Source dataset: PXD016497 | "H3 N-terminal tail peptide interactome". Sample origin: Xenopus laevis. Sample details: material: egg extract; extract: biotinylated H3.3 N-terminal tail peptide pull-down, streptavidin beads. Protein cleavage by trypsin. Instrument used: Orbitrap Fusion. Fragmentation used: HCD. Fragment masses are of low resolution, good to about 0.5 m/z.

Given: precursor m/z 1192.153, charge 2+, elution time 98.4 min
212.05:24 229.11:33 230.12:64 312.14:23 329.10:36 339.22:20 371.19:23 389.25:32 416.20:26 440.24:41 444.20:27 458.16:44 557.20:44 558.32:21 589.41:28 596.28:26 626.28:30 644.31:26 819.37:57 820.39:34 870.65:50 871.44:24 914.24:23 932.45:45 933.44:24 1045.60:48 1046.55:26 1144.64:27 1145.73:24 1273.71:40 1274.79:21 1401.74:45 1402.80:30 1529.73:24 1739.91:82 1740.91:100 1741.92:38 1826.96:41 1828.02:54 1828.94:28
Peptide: LDTQVSPLQQEVLLTETVELK [99%]
Matched intensity: 80% | Backbone bonds with an ion: 13 of 20 | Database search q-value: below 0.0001 | Precursor neutral mass: 2382.291 Da | Order taken from the database: L1-D2, T3-Q4, P7-L8, T15-E16, T17-V18, E19-K21
Ion assignments:
mz,ion
389.25,y3
589.41,y5
819.37,y7
932.45,y8
1045.60,y9
1144.64,y10
1273.71,y11
1401.74,y12
1529.73,y13
1739.91,y15
870.65,y15^2
1826.96,y16
914.24,y16^2
229.11,b2
458.16,b4
557.20,b5
644.31,b6
371.19,y3-18
212.05,b2-17
312.14,b3-18
440.24,b4-18
626.28,b6-18
558.32,b5 iso1
820.39,y7 iso1
933.44,y8 iso1
1046.55,y9 iso1
1145.73,y10 iso1
1274.79,y11 iso1
1402.80,y12 iso1
1740.91,y15 iso1
1828.02,y16 iso1